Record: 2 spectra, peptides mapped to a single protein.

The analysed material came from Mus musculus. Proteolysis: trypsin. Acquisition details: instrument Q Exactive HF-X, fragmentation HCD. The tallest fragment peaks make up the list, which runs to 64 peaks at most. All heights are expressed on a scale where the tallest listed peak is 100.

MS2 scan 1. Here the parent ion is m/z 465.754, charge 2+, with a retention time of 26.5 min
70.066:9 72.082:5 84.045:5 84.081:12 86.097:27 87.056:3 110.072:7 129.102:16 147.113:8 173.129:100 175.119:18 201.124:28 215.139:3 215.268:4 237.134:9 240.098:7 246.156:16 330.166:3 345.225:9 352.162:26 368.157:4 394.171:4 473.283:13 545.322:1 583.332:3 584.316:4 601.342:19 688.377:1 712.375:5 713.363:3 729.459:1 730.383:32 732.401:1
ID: SLEQQVAR
Conf.: confident
Annotation:
* 175.119 = y1
* 246.156 = y2
* 345.225 = y3
* 473.283 = y4
* 601.342 = y5
* 730.383 = y6
* 201.124 = b2
* 330.166 = b3
* 584.316 = y5-NH3
* 712.375 = y6-H2O
* 713.363 = y6-NH3
* 173.129 = a2
* 72.082 = imm(V)
* 84.045 = imm(E-H2O)
* 86.097 = imm(L/I)

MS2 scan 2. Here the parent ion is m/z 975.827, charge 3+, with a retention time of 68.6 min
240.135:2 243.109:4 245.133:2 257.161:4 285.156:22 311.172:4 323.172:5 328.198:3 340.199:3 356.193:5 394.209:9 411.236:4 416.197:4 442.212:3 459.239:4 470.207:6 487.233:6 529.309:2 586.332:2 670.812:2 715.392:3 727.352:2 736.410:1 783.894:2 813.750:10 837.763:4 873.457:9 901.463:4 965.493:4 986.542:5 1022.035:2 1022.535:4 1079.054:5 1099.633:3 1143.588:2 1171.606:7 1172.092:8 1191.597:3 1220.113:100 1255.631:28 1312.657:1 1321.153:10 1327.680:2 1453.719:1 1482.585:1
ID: GNLMAPGQNLQNSERSEILGTWSPAVR
Conf.: confident
Annotation:
* 529.309 = y5
* 715.392 = y6
* 873.457 = y8
* 986.542 = y9
* 1099.633 = y10
* 736.410 = y13 2+
* 901.463 = y16 2+
* 965.493 = y17 2+
* 1022.035 = y18 2+
* 1079.054 = y19 2+
* 1171.606 = y21 2+
* 1220.113 = y22 2+
* 1255.631 = y23 2+
* 1321.153 = y24 2+
* 285.156 = b3
* 416.197 = b4
* 487.233 = b5
* 328.198 = y3-NH3
* 1312.657 = y24-NH3 2+
* 470.207 = b5-NH3
* 257.161 = a3
* 459.239 = a5
* 243.109 = internal QN
* 245.133 = internal LM
* 356.193 = internal QNL
* 1022.535 = y18 2+ isotope

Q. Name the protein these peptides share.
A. PAX-interacting protein 1 (Paxip1, Q6NZQ4).

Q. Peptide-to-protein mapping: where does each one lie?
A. GNLMAPGQNLQNSERSEILGTWSPAVR (305-331), SLEQQVAR (364-371).

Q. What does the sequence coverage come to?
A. Sequence coverage: 35/1056 residues, 3%.